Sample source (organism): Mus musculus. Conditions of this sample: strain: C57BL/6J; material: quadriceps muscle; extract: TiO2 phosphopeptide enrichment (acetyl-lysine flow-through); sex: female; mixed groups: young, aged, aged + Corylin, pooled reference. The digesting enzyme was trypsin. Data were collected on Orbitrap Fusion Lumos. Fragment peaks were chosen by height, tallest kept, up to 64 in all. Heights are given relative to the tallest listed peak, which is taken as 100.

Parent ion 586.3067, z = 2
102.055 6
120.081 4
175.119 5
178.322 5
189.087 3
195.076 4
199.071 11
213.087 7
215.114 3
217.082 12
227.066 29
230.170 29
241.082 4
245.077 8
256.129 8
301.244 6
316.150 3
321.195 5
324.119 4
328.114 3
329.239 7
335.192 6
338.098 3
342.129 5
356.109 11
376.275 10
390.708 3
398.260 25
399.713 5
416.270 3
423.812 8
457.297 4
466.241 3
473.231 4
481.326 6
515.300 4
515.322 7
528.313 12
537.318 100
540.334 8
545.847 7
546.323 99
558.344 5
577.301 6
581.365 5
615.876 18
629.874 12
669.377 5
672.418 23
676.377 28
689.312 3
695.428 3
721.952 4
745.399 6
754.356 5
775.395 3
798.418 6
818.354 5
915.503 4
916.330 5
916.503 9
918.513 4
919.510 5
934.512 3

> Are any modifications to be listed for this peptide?
Yes, the peptide is modified: a TMT 6/10/11-plex tag on the N-terminus and phosphorylation on S2.

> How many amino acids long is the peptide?
Its length is 8 residues.

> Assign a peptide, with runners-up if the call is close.
(tmt)-VS(ph)PLSFGR (99%)

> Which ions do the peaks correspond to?
120.081 is F immonium, 175.119 is y1, 215.114 is y2-NH3, 230.170 is whole tag, 301.244 is a1, 329.239 is b1, 398.260 is b2-H3PO4, 466.241 is y4, 537.318 is parent-H3PO4++, 577.301 is parent-H2O++, 676.377 is y6, 695.428 is b5-H3PO4, 745.399 is y7-H3PO4, 775.395 is b5-H2O

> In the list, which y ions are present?
y1, y4 and y6.

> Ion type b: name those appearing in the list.
b1.